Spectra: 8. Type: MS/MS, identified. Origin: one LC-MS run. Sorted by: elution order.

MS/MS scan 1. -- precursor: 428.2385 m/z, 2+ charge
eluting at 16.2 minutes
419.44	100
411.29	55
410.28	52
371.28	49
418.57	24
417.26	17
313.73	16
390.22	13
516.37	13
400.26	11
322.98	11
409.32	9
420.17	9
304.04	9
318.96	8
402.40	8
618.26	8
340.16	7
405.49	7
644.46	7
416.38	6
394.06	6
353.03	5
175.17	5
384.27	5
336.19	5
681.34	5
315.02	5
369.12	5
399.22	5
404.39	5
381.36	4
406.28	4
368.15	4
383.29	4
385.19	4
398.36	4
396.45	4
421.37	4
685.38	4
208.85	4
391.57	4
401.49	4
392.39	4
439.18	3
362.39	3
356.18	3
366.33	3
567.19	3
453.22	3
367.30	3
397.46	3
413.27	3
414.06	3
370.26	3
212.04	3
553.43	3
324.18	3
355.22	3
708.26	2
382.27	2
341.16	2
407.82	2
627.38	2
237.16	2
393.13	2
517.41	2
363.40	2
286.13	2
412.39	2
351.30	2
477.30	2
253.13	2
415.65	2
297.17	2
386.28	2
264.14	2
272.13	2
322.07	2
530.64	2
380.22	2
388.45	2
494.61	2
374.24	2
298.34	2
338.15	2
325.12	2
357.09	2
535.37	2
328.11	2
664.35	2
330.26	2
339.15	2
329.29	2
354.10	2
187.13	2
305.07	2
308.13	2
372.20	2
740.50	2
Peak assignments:
- precursor-H2O^2, 419.44
- a4, 411.29
- y6^2, 371.28
- y3, 417.26
- y5-H2O^2, 313.73
- y4, 516.37
- y3-NH3, 400.26
- y5^2, 322.98
- y2, 304.04
- b3, 340.16
- y5, 644.46
- y1, 175.17
- b6, 681.34
- y3-H2O, 399.22
- b4, 439.18
- b2, 212.04
- y5-NH3, 627.38
- y4+i, 517.41
- y2-H2O, 286.13
Ranking:
1. NPQVIER: 99%

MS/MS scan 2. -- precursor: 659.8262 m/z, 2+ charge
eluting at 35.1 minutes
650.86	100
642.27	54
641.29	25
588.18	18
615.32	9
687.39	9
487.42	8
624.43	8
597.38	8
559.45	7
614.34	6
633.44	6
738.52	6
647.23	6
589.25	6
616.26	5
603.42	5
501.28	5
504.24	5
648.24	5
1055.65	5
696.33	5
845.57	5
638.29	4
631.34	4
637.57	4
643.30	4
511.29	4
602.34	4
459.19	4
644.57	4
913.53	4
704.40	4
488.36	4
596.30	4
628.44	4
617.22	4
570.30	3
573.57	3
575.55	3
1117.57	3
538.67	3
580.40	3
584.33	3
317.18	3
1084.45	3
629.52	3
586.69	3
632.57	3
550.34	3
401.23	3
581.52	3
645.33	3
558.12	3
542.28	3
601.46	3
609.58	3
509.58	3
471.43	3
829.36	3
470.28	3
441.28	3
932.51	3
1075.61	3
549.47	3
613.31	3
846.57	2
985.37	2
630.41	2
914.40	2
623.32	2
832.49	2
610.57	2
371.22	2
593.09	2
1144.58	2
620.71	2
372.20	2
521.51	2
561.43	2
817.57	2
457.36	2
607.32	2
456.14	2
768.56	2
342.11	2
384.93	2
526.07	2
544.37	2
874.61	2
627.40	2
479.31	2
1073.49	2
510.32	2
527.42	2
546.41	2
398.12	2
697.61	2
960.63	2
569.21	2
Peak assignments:
- precursor-H2O^2, 650.86
- y6, 588.18
- b6-NH3, 615.32
- y7, 687.39
- y5, 487.42
- y6+i, 589.25
- y9, 845.57
- y5+i, 488.36
- y3, 317.18
- b11-NH3, 1084.45
- y11, 1075.61
- y9+i, 846.57
- b10-NH3, 985.37
- b8, 832.49
- b4-H2O, 456.14
- b3-NH3, 342.11
- y10, 960.63
Ranking:
1. QDDDGTVTGIVAK: 99%

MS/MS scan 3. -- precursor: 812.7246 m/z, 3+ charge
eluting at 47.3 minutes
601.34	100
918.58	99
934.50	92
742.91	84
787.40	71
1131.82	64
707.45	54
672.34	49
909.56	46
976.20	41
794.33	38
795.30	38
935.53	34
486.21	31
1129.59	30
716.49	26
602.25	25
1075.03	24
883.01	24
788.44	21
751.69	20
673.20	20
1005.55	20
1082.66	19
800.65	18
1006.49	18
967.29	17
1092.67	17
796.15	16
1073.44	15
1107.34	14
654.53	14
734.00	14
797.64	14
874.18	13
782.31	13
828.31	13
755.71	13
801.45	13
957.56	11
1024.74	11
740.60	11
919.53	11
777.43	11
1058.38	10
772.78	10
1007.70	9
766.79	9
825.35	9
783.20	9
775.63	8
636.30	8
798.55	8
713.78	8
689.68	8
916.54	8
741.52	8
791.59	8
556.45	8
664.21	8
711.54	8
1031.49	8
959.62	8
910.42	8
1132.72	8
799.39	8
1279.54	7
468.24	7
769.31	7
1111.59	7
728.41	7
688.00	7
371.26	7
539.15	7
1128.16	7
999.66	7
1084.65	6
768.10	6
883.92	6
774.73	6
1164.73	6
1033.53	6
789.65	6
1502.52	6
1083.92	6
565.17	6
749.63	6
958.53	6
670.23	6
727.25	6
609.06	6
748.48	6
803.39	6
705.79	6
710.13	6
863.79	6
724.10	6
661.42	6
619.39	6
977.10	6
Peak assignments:
- y5, 601.34
- b19^2, 918.58
- y8, 934.50
- b16-H2O^2, 742.91
- y7, 787.40
- b23^2, 1131.82
- b15-H2O^2, 707.45
- y6, 672.34
- b19-H2O^2, 909.56
- y19^2, 976.20
- y8+i, 935.53
- b5, 486.21
- b12, 1129.59
- b15^2, 716.49
- y5+i, 602.25
- y21-H2O^2, 1075.03
- b18^2, 883.01
- y7+i, 788.44
- y6+i, 673.20
- y9, 1005.55
- y10, 1092.67
- y12^2, 654.53
- b9, 828.31
- b10, 957.56
- y14^2, 740.60
- b11, 1058.38
- b17^2, 825.35
- y8-H2O, 916.54
- y7-H2O, 769.31
- b12-H2O, 1111.59
- b4, 371.26
- y20^2, 1033.53
- y21^2, 1083.92
- b10+i, 958.53
- b7, 670.23
- b8, 727.25
Ranking:
1. VAVTDPSGTETASQSAFDAPTEVR: 99%

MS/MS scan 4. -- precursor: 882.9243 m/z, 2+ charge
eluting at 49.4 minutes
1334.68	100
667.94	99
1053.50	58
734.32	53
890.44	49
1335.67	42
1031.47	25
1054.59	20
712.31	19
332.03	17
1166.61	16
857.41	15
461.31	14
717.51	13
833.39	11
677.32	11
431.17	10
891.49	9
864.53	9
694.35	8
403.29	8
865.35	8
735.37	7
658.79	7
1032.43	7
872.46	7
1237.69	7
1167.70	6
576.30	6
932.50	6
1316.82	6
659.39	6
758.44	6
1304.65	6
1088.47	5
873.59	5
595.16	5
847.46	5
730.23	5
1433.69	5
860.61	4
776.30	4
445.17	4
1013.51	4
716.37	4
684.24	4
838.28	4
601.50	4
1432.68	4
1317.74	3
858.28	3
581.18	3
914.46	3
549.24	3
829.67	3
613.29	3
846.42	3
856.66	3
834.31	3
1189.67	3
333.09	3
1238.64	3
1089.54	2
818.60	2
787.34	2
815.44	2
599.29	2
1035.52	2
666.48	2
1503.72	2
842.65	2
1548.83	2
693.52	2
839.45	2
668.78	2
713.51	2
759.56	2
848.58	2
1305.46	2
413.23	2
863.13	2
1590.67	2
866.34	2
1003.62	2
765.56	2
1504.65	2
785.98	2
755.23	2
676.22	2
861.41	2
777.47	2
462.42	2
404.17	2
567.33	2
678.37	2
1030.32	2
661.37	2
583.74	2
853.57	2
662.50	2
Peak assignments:
- y14, 1334.68
- y14^2, 667.94
- y11, 1053.50
- y8, 734.32
- y10, 890.44
- y14+i, 1335.67
- b10, 1031.47
- y11+i, 1054.59
- b7, 712.31
- b3, 332.03
- y12, 1166.61
- b8-H2O, 857.41
- y5, 461.31
- y15^2, 717.51
- y9, 833.39
- y7, 677.32
- b4, 431.17
- y10+i, 891.49
- b7-H2O, 694.35
- y8+i, 735.37
- b10+i, 1032.43
- y10-H2O, 872.46
- y13, 1237.69
- y12+i, 1167.70
- y6, 576.30
- b9, 932.50
- b13, 1304.65
- b11, 1088.47
- a8, 847.46
- y15, 1433.69
- b10-H2O, 1013.51
- y8-H2O, 716.37
- b15, 1432.68
- b8-H2O+i, 858.28
- b6-H2O, 581.18
- b9-H2O, 914.46
- y9+i, 834.31
- b12, 1189.67
- y13+i, 1238.64
- b11+i, 1089.54
- y9-H2O, 815.44
- b6, 599.29
- y11-H2O, 1035.52
- b16, 1503.72
- y16, 1548.83
- b7+i, 713.51
- b13+i, 1305.46
- b4-H2O, 413.23
- b16+i, 1504.65
- y5+i, 462.42
- y7+i, 678.37
Ranking:
1. SEDVPALYGVGTDGAASR: 99%

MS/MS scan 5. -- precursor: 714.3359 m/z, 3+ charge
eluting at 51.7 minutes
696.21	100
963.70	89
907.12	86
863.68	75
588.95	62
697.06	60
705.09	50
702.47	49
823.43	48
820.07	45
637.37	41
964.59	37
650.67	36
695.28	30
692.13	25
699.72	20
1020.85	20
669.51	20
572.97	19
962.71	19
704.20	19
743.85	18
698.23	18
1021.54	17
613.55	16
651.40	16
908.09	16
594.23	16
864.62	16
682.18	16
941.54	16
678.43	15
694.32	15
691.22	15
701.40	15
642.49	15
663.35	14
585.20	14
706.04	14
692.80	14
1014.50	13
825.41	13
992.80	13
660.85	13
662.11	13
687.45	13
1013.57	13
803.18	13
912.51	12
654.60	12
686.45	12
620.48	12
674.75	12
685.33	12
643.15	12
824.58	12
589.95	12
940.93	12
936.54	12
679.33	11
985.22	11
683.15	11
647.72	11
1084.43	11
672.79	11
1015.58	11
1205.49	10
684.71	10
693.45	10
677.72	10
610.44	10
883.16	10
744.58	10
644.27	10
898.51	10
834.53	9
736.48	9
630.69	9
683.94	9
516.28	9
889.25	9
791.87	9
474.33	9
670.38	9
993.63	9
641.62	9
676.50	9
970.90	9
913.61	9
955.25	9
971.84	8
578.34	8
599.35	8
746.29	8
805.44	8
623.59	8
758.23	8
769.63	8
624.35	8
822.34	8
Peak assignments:
- y16^2, 907.12
- y7, 823.43
- y5, 637.37
- b8, 803.18
- y7+i, 824.58
- b18^2, 940.93
- y8, 936.54
- b12, 1205.49
- b16^2, 834.53
- y6, 736.48
- y14^2, 791.87
- y4, 474.33
Ranking:
1. GVTADDDEAETTLSVYNVNK: 90%

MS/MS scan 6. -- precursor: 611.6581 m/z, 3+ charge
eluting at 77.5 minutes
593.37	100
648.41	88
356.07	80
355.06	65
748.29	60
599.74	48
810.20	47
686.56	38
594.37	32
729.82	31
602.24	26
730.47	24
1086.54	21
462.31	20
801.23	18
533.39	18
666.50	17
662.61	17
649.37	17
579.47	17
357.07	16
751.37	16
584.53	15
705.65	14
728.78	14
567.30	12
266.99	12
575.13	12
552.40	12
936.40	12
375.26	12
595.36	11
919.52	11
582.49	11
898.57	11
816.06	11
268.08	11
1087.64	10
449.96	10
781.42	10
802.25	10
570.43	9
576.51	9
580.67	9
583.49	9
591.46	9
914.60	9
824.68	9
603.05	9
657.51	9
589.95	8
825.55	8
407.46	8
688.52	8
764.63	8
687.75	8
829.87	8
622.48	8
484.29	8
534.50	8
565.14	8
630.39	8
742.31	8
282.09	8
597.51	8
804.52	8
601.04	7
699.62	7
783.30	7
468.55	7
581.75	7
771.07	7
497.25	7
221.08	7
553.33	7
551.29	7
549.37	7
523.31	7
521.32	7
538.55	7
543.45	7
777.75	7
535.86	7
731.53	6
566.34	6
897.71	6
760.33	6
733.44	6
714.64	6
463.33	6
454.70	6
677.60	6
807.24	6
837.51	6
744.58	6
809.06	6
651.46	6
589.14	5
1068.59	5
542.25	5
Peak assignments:
- b12^2, 593.37
- y6, 648.41
- y16^2, 810.20
- b14^2, 686.56
- b15^2, 729.82
- b11 or y11-NH3, 1086.54
- y4, 462.31
- y5, 533.39
- y13^2, 666.50
- y6+i, 649.37
- b12-H2O^2, 584.53
- y11^2, 552.40
- y3, 375.26
- y9, 919.52
- b9, 914.60
- b16-H2O^2, 764.63
- b5-H2O, 484.29
- y5+i, 534.50
- y6-H2O, 630.39
- y8, 804.52
- y4+i, 463.33
- b11-H2O, 1068.59
Ranking:
1. TLSTVLDALDGVDASSLR: 99%

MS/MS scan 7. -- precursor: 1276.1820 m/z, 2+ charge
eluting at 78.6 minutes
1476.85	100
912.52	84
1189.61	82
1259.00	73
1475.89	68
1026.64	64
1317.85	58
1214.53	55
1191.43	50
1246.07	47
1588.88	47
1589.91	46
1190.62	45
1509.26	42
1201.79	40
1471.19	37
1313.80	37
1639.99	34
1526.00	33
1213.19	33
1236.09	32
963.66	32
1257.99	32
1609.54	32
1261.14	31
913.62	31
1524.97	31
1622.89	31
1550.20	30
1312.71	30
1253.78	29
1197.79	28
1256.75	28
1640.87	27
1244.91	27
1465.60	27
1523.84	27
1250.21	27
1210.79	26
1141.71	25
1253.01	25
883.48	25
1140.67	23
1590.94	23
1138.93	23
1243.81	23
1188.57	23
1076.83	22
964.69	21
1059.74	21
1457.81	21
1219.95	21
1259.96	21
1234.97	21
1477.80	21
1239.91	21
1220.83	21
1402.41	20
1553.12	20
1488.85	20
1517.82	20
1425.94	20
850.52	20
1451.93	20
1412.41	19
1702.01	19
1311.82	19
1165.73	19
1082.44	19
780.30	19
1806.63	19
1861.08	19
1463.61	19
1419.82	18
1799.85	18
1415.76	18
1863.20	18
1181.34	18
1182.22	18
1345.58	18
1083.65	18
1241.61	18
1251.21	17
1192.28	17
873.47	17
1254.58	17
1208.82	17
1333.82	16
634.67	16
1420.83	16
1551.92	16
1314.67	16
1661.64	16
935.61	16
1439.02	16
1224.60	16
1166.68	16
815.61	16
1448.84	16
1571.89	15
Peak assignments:
- y8, 912.52
- y10, 1189.61
- y13, 1475.89
- y9, 1026.64
- y11, 1317.85
- y22^2, 1191.43
- y14, 1588.88
- y14+i, 1589.91
- y10+i, 1190.62
- b16, 1639.99
- b15, 1526.00
- b10, 963.66
- y8+i, 913.62
- b16+i, 1640.87
- b11, 1076.83
- b10+i, 964.69
- y13-H2O, 1457.81
- y23^2, 1219.95
- b13, 1234.97
- b9, 850.52
- y15, 1702.01
- a10, 935.61
- y7, 815.61
- y14-NH3, 1571.89
Ranking:
1. LGPLDPVSAILGTQYNPQAAEQIR: 90%

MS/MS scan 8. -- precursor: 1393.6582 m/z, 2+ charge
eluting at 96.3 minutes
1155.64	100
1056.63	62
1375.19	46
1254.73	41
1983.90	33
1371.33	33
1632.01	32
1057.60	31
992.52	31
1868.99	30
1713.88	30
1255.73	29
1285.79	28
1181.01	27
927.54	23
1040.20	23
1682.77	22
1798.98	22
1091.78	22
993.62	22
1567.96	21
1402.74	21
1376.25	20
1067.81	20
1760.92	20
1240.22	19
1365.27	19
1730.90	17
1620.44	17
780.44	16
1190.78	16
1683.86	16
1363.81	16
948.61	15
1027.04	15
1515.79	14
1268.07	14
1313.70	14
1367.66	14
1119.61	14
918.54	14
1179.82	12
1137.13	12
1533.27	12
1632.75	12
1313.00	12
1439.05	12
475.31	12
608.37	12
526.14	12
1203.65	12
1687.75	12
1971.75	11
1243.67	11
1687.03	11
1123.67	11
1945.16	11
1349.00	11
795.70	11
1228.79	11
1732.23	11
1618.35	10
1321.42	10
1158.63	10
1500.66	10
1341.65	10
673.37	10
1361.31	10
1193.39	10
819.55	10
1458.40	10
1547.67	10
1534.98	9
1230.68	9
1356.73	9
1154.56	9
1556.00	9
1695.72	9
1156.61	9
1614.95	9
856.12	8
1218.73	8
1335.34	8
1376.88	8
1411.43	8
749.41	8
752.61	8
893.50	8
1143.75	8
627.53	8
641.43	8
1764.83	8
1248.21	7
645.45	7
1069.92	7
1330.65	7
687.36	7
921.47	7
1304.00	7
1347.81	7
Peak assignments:
- y10, 1155.64
- y9, 1056.63
- y11, 1254.73
- y18, 1983.90
- b15, 1632.01
- y9+i, 1057.60
- y18^2, 992.52
- y17, 1868.99
- b16-NH3, 1713.88
- y11+i, 1255.73
- y8, 927.54
- y15, 1682.77
- y14, 1567.96
- b13-NH3, 1402.74
- b16, 1730.90
- y7, 780.44
- y15+i, 1683.86
- b14-NH3, 1515.79
- y12, 1367.66
- b8, 918.54
- y13, 1439.05
- y5, 608.37
- b6-NH3, 673.37
- y10+i, 1156.61
- y16-NH3, 1764.83
- b12-H2O, 1330.65
Ranking:
1. QEVADFLDSVDEALVVEM(+15.99)TASAQFR: 99%

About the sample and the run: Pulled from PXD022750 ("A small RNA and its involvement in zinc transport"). The sample is from Haloferax volcanii. Cells lysed by sonication; cytosolic and membrane fractions separated by ultracentrifugation; 20 µg protein by 1D SDS-PAGE, 10 gel slices, in-gel trypsin digestion; C18 nano-LC (EASY-nLC II), 86 min gradient, LTQ Orbitrap Velos Pro, label-free. Experimental condition: strain: H66; genotype: wild type; material: cells; extract: cytosolic fraction; medium: Hv-Ca medium with uracil; time: exponential phase (OD650 0.6-0.74). Protein cleavage by trypsin. Spectra were recorded on LTQ Orbitrap Velos using CID fragmentation. Fragments were measured at unit resolution, so match them within 0.5 m/z.